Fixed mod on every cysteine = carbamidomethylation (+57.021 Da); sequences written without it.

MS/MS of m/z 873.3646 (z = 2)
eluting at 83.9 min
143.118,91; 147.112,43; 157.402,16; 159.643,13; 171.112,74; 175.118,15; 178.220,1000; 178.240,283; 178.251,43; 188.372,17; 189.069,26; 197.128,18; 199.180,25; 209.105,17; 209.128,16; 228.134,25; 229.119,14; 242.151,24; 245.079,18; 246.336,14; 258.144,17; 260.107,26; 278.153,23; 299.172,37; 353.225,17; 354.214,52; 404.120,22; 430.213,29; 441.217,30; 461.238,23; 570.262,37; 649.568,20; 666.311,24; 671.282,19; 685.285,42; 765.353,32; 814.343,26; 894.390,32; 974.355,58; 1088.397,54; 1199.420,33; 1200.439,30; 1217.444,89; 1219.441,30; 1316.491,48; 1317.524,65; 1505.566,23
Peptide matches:
1. GLAGMVENCEDEYMK (confidence 0.99)
Formula: C71H112N18O27S3
Theoretical neutral mass: 1744.7106 Da
Precursor mass error: +2.3 ppm
Share of listed intensity explained: 30%
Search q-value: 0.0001
Observed mass: 1744.715 Da
Annotated peaks:
y1: 147.112
y2: 278.153
y3: 441.217
y4: 570.262
y5: 685.285
y6: 814.343
y7: 974.355
y8: 1088.397
y9: 1217.444
y10: 1316.491
b2: 171.112
b3: 242.151
b4: 299.172
b5: 430.213
y9-H2O: 1199.420
y9-NH3: 1200.439
a2: 143.118
internal-AGM: 260.107
internal-ENC: 404.120

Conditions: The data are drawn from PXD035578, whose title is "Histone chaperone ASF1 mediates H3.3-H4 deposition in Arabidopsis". This one is from Arabidopsis thaliana. Sample conditions: strain: Col-0; method: IP-MS, 140 min gradient, Orbitrap. Proteolysis was carried out with trypsin. Ions fragmented via HCD.